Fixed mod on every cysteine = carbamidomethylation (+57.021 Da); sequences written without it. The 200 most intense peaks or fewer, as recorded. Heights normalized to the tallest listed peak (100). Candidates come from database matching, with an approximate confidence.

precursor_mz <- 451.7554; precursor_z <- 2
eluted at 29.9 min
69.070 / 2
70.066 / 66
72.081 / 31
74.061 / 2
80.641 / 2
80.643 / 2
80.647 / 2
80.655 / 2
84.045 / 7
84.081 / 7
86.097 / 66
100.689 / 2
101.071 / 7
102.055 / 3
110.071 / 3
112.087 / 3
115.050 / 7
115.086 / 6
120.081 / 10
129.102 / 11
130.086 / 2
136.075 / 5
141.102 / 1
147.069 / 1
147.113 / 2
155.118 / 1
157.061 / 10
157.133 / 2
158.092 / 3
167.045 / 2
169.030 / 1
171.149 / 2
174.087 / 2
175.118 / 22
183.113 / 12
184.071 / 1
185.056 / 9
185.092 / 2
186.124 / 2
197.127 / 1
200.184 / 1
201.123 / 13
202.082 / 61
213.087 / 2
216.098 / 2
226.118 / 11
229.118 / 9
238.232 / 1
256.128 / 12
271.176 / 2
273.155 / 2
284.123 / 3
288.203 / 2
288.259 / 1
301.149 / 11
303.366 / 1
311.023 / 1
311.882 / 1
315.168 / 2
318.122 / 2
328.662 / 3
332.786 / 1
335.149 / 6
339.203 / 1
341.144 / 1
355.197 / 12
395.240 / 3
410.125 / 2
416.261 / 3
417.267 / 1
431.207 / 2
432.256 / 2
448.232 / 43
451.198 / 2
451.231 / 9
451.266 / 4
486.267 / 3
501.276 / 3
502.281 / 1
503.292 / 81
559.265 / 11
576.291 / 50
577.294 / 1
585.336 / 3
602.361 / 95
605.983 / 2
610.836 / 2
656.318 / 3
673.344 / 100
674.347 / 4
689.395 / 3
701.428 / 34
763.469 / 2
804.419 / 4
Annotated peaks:
175.12,y1 +R
288.20,y2 +L
416.26,y3 +Q
503.29,y4 +S
602.36,y5 +V
701.43,y6 +V
202.08,b2 +SN
301.15,b3 +V
158.09,y1-NH3
271.18,y2-NH3
486.27,y4-NH3
585.34,y5-NH3
184.07,b2-H2O
185.06,b2-NH3
284.12,b3-NH3
174.09,a2
273.16,a3
216.10,internal SQ
315.17,internal VSQ
72.08,imm V
84.05,imm Q-NH3
86.10,imm L/I
101.07,imm Q
112.09,imm R-NH3
417.27,y3 13C
First choice: SNVVSQLR
Match confidence: 99%
Other possibilities: nothing close
Modifications: none; Chemical formula: C37H67N13O13; Theoretical neutral mass: 901.4981 Da; Error: -2.1 ppm; Matched intensity: 47%; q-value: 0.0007; Observed mass: 901.496 Da

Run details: Source organism: Schistosoma mansoni. Sample conditions: material: esophageal fragment of adult worm; time: adult, 45 days after mouse infection. Protease for the digest: trypsin. The data come from Q Exactive HF.